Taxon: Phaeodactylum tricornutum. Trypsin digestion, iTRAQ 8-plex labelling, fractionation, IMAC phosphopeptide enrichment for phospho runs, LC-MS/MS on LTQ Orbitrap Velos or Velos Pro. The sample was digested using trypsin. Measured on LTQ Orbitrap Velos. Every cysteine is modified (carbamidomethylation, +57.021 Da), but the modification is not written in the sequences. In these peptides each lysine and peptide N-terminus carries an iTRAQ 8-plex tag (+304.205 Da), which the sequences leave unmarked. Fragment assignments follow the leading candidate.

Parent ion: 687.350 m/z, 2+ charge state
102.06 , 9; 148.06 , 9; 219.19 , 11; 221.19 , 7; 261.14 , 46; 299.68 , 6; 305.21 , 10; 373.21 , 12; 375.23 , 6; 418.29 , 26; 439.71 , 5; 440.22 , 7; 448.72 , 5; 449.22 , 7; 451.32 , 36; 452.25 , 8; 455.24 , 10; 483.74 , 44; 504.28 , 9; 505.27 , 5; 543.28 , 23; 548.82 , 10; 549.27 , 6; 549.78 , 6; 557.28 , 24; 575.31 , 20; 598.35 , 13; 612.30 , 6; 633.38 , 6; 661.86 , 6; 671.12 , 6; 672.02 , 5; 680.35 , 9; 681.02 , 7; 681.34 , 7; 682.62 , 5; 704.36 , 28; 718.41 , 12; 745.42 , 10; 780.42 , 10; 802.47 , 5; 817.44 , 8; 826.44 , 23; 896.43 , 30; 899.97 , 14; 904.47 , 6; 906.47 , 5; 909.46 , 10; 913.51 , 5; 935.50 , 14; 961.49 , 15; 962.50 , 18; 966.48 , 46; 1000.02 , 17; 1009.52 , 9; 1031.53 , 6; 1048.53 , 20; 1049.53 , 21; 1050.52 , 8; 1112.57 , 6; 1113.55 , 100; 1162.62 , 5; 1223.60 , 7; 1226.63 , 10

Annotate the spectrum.
102.06 imm(E); 148.06 y1; 261.14 y2; 305.21 whole tag; 418.29 b1; 633.38 b3; 780.42 b4; 909.46 b5; 966.48 b6; 1113.55 b7; 1226.63 b8

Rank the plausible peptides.
LSQM(+15.99)EGFLE (prob. 99%)

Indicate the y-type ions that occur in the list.
y1 and y2.

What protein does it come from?
RuvB-like helicase (PHATRDRAFT_19568, B7FWC9), residues 477 to 485.